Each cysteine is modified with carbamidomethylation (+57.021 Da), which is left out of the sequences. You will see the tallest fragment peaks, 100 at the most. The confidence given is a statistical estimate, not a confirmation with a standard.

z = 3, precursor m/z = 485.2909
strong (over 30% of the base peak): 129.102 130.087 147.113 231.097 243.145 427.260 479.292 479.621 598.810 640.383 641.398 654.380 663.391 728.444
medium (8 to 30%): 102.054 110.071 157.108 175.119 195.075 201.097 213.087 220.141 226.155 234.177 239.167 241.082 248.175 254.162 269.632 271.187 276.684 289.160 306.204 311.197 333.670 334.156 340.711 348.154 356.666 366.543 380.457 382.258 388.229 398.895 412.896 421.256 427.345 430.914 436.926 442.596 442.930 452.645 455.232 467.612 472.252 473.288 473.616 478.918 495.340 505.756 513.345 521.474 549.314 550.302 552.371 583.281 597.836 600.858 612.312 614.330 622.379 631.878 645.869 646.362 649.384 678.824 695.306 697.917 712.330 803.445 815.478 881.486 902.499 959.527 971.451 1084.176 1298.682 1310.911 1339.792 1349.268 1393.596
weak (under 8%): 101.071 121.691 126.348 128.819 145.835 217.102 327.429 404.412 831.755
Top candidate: RPKIGSSSQRPIK (high)
Chemical formula: C62H112N22O18; Calculated mass: 1452.8525 Da; Precursor mass error: -1.1 ppm; Explained intensity: 47%; Measured neutral mass: 1452.851 Da; Stretches of unproven order: none
Labelled peaks: 479.621: precursor-NH3^3; 640.383: y12-H2O^2; 654.380: b12^2; 129.102: y1-H2O; 479.292: precursor-H2O^3; 641.398: y5; 147.113: y1; 728.444: y6; 130.087: y1-NH3; 549.314: b10^2; 815.478: y7; 959.527: y9; 382.258: b3; 649.384: y12^2; 226.155: internal PK; 254.162: b2; 239.167: b4-H2O^2; 597.836: b11^2; 495.340: b4; 248.175: b4^2; 902.499: y8; 276.684: b5^2; 552.371: b5; 513.345: y4; 311.197: b6-H2O^2; 622.379: b6-NH3; 645.869: b12-NH3^2; 600.858: y11^2; 101.071: immonium Q

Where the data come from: Sample conditions: run type: standard. Fragmentation = HCD. Origin: chemical peptide synthesis.